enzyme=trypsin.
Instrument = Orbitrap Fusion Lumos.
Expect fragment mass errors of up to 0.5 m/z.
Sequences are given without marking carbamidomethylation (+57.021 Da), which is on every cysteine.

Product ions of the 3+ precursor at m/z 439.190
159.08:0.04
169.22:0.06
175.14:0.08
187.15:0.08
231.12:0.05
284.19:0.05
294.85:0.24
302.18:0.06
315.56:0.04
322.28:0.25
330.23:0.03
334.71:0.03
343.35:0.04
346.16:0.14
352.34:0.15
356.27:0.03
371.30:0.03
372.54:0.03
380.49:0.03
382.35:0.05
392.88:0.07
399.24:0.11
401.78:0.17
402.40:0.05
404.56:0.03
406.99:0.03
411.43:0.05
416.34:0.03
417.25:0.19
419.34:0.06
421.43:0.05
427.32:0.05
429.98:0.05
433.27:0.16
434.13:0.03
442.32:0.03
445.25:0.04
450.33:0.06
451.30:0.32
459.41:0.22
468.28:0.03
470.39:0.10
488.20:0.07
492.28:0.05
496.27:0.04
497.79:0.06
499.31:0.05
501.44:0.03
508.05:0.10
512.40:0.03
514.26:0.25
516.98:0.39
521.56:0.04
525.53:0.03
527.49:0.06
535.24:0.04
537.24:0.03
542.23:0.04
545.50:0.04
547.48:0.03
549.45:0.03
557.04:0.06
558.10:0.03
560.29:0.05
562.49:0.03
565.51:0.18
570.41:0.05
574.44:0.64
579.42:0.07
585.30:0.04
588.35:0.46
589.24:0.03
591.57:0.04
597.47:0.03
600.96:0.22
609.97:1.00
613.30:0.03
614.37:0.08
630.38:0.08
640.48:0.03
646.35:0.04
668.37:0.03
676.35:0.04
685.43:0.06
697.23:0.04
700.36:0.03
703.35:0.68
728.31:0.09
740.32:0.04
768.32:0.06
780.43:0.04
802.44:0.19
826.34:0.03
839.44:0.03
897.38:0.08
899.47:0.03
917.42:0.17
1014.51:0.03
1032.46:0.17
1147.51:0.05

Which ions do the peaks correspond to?
y1+ +R	175.14
y2+ +F	322.28
y3+ +E	451.30
y4+ +H	588.35
y4++	294.85
y5+ +D	703.35
y5++	352.34
y6+ +V	802.44
y6++	401.78
y7+ +D	917.42
y7++	459.41
y8+ +D	1032.46
y8++	516.98
y9+ +D	1147.51
y9++	574.44
y10++ +A	609.97
b2+ +PA	169.22
b3+ +D	284.19
b4+ +D	399.24
b5+ +D	514.26
b6+ +V	613.30
b7+ +D	728.31
b9++ +HE	497.79
y9-H2O++	565.51
y10-H2O++	600.96
y4+ isotope	589.24

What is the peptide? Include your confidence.
PADDDVDHEFR (prob. 0.99)